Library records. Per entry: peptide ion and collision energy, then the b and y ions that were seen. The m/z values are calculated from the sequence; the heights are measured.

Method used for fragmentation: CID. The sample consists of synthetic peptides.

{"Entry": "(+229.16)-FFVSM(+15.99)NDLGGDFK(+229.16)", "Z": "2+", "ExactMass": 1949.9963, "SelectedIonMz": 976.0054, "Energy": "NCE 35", "mass_to_charge": [376.2757, 377.2386, 523.3442, 524.3070, 623.3754, 710.4075, 752.4140, 865.4981, 1086.5127, 1094.5680, 1328.6354, 1428.6666], "ab": [111, 222, 999, 444, 333, 111, 222, 999, 444, 111, 222, 444], "annotation": ["y1", "b1", "y2", "b2", "b3", "b4", "y5", "y6", "b7", "y8", "y10", "b11"]}

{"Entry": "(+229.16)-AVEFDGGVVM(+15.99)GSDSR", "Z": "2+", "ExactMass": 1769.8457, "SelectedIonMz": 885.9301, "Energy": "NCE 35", "mass_to_charge": [262.1510, 301.2073, 377.1779, 400.2757, 521.2314, 529.3184, 668.2668, 676.3867, 686.2959, 767.3352, 791.4137, 848.4351, 866.4036, 905.4566, 923.4251, 980.4466, 1004.5250, 1095.4735, 1103.5934, 1242.5419, 1250.6288, 1307.6503, 1371.5845, 1394.6824, 1470.6530, 1509.7092, 1596.7413], "ab": [120, 70, 10, 80, 40, 170, 20, 70, 70, 40, 999, 30, 20, 40, 20, 629, 110, 60, 120, 100, 50, 50, 60, 10, 60, 270, 20], "annotation": ["y2", "b1", "y3", "b2", "y5", "b3", "y6", "b4", "y13++", "y7", "b5", "b6", "y8", "b7", "y9", "y10", "b8", "y11", "b9", "y12", "b10", "b11", "y13", "b12", "y14", "b13", "b14"]}

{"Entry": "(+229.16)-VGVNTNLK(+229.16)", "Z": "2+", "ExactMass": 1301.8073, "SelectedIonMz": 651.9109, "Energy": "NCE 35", "mass_to_charge": [329.2386, 376.2757, 386.2601, 485.3285, 489.3598, 599.3714, 603.4027, 700.4191, 704.4504, 814.4620, 818.4933, 917.5618, 927.5461, 974.5832], "ab": [350, 370, 320, 370, 210, 240, 210, 110, 250, 250, 619, 160, 280, 999], "annotation": ["b1", "y1", "b2", "b3", "y2", "b4", "y3", "b5", "y4", "b6", "y5", "y6", "b7", "y7"]}

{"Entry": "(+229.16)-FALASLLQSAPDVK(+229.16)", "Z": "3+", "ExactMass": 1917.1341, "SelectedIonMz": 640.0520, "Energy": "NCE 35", "mass_to_charge": [344.2156, 376.2757, 377.2386, 379.7341, 475.3441, 487.2794, 561.3598, 590.3711, 600.3635, 632.3969, 687.4238, 758.4610, 832.5130, 845.4930, 945.5970, 1231.7247], "ab": [192, 123, 41, 27, 41, 41, 27, 55, 27, 27, 999, 82, 68, 68, 41, 68], "annotation": ["y4++", "y1", "b1", "y5++", "y2", "y7++", "b3", "y3", "y9++", "b4", "y4", "y5", "b6", "y6", "b7", "b10"]}

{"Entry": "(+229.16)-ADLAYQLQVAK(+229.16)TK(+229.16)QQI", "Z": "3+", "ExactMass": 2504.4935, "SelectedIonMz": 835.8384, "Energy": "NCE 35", "mass_to_charge": [301.2073, 416.2343, 529.3184, 600.3555, 602.3949, 637.9135, 687.4477, 745.4769, 751.4769, 763.4188, 808.0190, 846.5247, 872.0483, 881.0192, 891.4774, 953.5800, 989.0985, 1004.5614, 1045.6405, 1059.6481, 1103.1541, 1123.6774, 1132.6200, 1203.7825, 1231.6884, 1274.8197, 1302.7255, 1373.8881, 1501.9467, 1615.0306], "ab": [55, 452, 164, 424, 123, 137, 192, 164, 137, 219, 192, 246, 178, 68, 383, 164, 315, 164, 999, 68, 260, 55, 164, 178, 109, 246, 82, 96, 55, 27], "annotation": ["b1", "b2", "b3", "b4", "y6++", "y7++", "y8++", "y4", "y9++", "b5", "y10++", "y5", "y11++", "b12++", "b6", "y12++", "y13++", "b7", "y14++", "b13++", "y15++", "b14++", "b8", "y6", "b9", "y7", "b10", "y8", "y9", "y10"]}

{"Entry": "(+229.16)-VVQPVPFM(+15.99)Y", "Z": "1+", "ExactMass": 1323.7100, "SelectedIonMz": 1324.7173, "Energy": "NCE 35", "mass_to_charge": [428.3070, 556.3656, 573.2377, 653.4184, 672.3062, 752.4868, 769.3589, 849.5396, 897.4175, 996.6080, 1143.6433], "ab": [210, 999, 500, 270, 20, 749, 490, 20, 140, 490, 390], "annotation": ["b2", "b3", "y4", "b4", "y5", "b5", "y6", "b6", "y7", "b7", "b8"]}

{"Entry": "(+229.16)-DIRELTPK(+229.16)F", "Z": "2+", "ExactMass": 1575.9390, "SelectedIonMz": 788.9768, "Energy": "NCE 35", "mass_to_charge": [345.1971, 458.2812, 560.3398, 614.3823, 616.8818, 620.3969, 706.4373, 721.4446, 743.4249, 834.5287, 856.5090, 957.5566, 963.5712, 1119.6724, 1232.7565], "ab": [50, 20, 20, 40, 999, 130, 160, 50, 50, 30, 20, 40, 50, 10, 30], "annotation": ["b1", "b2", "y7++", "b3", "y8++", "y3", "b8++", "y4", "b4", "y5", "b5", "b6", "y6", "y7", "y8"]}